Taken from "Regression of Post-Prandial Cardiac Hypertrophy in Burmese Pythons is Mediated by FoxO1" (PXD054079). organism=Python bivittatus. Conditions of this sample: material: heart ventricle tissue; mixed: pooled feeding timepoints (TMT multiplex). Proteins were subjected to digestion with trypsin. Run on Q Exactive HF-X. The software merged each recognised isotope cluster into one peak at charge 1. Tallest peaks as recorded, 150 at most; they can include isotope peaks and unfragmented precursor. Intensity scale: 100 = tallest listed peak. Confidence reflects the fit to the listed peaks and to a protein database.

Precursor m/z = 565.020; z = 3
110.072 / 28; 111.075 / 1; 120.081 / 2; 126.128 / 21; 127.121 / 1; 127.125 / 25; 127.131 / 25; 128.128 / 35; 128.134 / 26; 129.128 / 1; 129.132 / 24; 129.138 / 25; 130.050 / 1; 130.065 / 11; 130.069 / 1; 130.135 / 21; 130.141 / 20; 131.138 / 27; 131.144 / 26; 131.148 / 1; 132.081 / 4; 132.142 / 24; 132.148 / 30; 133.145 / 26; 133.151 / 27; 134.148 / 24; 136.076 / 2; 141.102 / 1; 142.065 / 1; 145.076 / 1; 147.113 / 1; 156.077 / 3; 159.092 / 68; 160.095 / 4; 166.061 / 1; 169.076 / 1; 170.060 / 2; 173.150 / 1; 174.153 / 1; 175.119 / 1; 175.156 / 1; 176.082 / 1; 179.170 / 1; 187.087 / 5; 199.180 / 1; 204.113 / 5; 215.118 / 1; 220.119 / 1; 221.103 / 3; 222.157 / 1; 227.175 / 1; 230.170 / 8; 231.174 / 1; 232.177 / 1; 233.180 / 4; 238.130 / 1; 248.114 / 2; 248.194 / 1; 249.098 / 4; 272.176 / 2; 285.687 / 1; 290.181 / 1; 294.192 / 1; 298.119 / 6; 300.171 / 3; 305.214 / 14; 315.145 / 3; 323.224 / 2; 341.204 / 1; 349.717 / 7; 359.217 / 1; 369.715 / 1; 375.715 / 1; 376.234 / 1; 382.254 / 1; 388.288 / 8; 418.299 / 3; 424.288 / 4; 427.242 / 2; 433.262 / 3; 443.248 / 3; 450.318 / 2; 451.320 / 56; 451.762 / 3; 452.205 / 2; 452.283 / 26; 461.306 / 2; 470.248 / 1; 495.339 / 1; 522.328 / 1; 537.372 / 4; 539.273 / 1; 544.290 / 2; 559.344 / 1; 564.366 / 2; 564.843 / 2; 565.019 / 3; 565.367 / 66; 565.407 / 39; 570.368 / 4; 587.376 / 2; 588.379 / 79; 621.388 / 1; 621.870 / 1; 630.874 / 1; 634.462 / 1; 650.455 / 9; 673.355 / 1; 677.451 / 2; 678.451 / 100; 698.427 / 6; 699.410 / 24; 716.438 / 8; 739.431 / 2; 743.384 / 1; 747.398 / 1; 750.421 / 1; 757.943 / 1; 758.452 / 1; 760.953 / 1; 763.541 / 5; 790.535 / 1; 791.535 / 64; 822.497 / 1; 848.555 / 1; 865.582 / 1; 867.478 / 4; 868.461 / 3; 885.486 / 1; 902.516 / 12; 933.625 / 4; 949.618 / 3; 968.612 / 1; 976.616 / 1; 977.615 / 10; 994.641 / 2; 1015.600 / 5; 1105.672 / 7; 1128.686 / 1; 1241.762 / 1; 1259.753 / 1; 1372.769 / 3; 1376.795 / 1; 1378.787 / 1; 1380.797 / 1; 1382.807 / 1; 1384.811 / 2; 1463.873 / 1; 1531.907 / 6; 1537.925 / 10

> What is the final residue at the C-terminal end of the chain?
Lysine [K].

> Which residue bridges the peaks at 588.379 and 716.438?
Measured gap 128.059 versus residue mass 128.059: a match to glutamine (Q).

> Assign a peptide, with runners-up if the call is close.
[+304.2071]-FLLIWQHK[+304.2071] 99%

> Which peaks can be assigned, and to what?
110.072 -> imm(H) | 111.075 -> imm(H) iso1 | 120.081 -> imm(F) | 126.128 -> tag reporter | 127.121 -> tag reporter | 127.125 -> tag reporter | 127.131 -> tag reporter | 128.128 -> tag reporter | 128.134 -> tag reporter | 129.128 -> tag reporter | 129.132 -> tag reporter | 129.138 -> tag reporter | 130.135 -> tag reporter | 130.141 -> tag reporter | 131.138 -> tag reporter | 131.144 -> tag reporter | 131.148 -> tag reporter | 132.142 -> tag reporter | 132.148 -> tag reporter | 133.145 -> tag reporter | 133.151 -> tag reporter | 134.148 -> tag reporter | 159.092 -> imm(W) | 160.095 -> imm(W) iso1 | 199.180 -> internal-LL-CO | 227.175 -> internal-LL | 272.176 -> internal-IW-CO | 300.171 -> internal-IW | 305.214 -> intact tag | 315.145 -> internal-WQ | 424.288 -> a1 | 443.248 -> y4-NH3++ | 451.320 -> y1 | 451.762 -> y4++ | 452.205 -> internal-WQH | 452.283 -> b1 | 537.372 -> a2 | 559.344 -> parent-NH3+++ | 565.019 -> parent+++ | 570.368 -> y2-H2O | 588.379 -> y2 | 621.388 -> y7++ | 621.870 -> b7++ | 650.455 -> a3 | 678.451 -> b3 | 698.427 -> y3-H2O | 699.410 -> y3-NH3 | 716.438 -> y3 | 763.541 -> a4 | 791.535 -> b4 | 885.486 -> y4-NH3 | 902.516 -> y4 | 949.618 -> a5 | 977.615 -> b5 | 1015.600 -> y5 | 1105.672 -> b6 | 1128.686 -> y6 | 1241.762 -> y7

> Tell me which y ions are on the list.
y1, y2, y3, y4, y5, y6 and y7.

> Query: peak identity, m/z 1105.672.
The ion observed at m/z 1105.672 is b6. It represents the first 6 residues (FLLIWQ), charge 1+.

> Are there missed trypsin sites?
Zero missed sites.

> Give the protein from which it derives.
E3 ubiquitin-protein ligase UBR4 (UBR4, A0A9F5IM08), residues 657 to 664.